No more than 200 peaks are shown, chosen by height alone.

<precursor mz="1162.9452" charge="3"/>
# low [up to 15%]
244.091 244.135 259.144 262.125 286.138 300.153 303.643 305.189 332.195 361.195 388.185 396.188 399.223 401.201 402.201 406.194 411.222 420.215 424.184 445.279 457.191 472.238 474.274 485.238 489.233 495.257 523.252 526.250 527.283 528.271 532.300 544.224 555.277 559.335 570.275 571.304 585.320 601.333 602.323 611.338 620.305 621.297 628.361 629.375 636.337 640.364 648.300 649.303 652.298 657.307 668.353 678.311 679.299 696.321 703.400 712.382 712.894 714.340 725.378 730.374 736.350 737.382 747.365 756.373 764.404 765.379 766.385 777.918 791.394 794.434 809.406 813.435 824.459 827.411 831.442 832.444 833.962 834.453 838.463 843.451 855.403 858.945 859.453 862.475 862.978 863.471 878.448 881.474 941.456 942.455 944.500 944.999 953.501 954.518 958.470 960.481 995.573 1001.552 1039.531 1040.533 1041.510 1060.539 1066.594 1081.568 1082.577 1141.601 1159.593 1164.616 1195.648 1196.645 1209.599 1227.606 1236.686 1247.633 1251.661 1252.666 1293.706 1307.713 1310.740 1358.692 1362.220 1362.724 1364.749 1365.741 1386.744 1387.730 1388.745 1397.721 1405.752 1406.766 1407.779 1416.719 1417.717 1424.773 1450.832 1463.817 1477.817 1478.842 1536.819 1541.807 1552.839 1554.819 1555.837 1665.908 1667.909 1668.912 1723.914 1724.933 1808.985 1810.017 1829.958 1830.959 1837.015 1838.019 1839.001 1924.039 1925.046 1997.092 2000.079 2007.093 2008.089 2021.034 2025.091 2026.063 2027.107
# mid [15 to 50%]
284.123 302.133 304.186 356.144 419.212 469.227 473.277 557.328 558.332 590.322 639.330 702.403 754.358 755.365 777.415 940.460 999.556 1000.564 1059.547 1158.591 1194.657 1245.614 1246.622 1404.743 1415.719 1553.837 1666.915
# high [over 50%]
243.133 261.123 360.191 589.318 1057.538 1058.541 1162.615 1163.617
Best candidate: EIYPYVIQELRPTLNELGISTPEELGLDK(cm)V
Estimated probability: 75%
Not ruled out: something unlisted, probability 25%
Labelled peaks:
- y_2, 304.186
- y_3, 419.212
- y_4, 532.300
- y_5, 589.318
- y_6, 702.403
- y_7, 831.442
- y_8, 960.481
- y_9, 1057.538
- y_10, 1158.591
- y_11, 1245.614
- y_12, 1358.692
- y_13, 1415.719
- b_2, 243.133
- b_3, 406.194
- b_6, 765.379
- b_11, 1404.743
- b_15, 1829.958
- y_3-H2O, 401.201
- y_5-H2O, 571.304
- y_7-H2O, 813.435
- y_8-NH3++, 472.238
- y_9-H2O, 1039.531
- y_11-H2O, 1227.606
- y_13-H2O, 1397.721
- b_3-H2O, 388.185
- b_4-H2O, 485.238
- b_5-H2O, 648.300
- b_6-H2O, 747.365
- b_11-H2O, 1386.744
- b_11-NH3, 1387.730
- a_6, 737.382
- int STP, 286.138
- int ELG, 300.153
- int PEE, 356.144
- int PYV, 360.191
- int ISTP, 399.223
- int YPY, 424.184
- int TPEE, 457.191
- int PEEL, 469.227
- int PYVI, 473.277
- int YPYV, 523.252
- int PEELG, 526.250
- int PTLNE, 555.277
- int PYVIQ, 601.333
- int PEELGL, 639.330
- int PYVIQE, 730.374
- b_2 isotope, 244.135
- y_2 isotope, 305.189
- int PYV isotope, 361.195
- y_3 isotope, 420.215
- y_5 isotope, 590.322
- b_5-H2O isotope, 649.303
- y_6 isotope, 703.400
- b_6 isotope, 766.385
- y_7 isotope, 832.444
- y_9-H2O isotope, 1040.533
- y_9 isotope, 1058.541
- y_9 2nd isotope, 1059.547
- y_10 isotope, 1159.593
- y_11 isotope, 1246.622
- y_11 2nd isotope, 1247.633
- b_11-NH3 isotope, 1388.745
- b_11 isotope, 1405.752
- b_11 2nd isotope, 1406.766
- b_11 3rd isotope, 1407.779
- y_13 isotope, 1416.719
- y_13 2nd isotope, 1417.717
- b_15 isotope, 1830.959

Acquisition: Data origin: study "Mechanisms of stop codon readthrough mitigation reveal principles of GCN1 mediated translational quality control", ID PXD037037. Organisms in this study: Caenorhabditis elegans and Homo sapiens. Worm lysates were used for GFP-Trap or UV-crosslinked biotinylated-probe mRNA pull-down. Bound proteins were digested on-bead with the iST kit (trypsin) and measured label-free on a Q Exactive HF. Enzymatic digestion was performed using trypsin. MS2 spectra: HCD, acquired on Q Exactive HF.